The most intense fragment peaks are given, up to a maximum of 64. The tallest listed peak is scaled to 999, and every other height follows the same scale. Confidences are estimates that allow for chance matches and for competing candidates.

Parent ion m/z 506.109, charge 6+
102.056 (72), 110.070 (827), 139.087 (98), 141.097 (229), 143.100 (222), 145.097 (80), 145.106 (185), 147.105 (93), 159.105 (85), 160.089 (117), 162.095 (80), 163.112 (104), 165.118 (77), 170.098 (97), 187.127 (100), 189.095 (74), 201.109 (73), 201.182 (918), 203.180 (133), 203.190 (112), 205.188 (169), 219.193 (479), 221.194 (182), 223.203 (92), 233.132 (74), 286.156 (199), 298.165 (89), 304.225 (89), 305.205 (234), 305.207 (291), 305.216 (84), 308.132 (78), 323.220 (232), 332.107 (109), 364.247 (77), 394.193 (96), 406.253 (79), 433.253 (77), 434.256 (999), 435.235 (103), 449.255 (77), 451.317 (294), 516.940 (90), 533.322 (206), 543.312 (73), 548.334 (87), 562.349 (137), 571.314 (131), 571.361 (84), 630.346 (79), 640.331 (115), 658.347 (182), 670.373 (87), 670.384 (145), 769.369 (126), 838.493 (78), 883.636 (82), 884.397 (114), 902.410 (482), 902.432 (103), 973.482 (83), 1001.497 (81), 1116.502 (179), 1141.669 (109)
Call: (+304.21)-EHSEDVDK(+304.21)NEVEEK(+304.21)K(+304.21) (prob. 0.99)
Chemical formula: C102[13C]28H215N33[15N]4O44; Monoisotopic mass: 3030.6544 Da; Matched intensity: 44%; Protein: RanBD1 domain-containing protein (Ahy_A07g037366, A0A445CIJ3); Protein positions: 168-182
Ion assignments: 102.056 = immonium E | 110.070 = immonium H | 286.156 = b2++ | 332.107 = int(SED) | 394.193 = b4++ | 406.253 = a1 | 434.256 = b1 | 451.317 = y1 | 516.940 = b8+++ | 543.312 = a2 | 548.334 = int(DK(+304.21)) | 562.349 = y4-H2O++ | 571.314 = b2 | 571.361 = y4++ | 630.346 = a3 | 640.331 = b3-H2O | 658.347 = b3 | 769.369 = b4-H2O | 883.636 = y2 | 884.397 = b5-H2O | 902.410 = b5 | 973.482 = a6 | 1001.497 = b6 | 1116.502 = b7

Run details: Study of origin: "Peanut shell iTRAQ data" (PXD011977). The biological source of the sample is Arachis hypogaea. Conditions of this sample: run type: fraction series; material: shell; extract: high-pH reversed-phase peptide fraction; itraq channels: mixed treatment conditions. Digestion enzyme: trypsin. Spectrometer: TripleTOF 5600.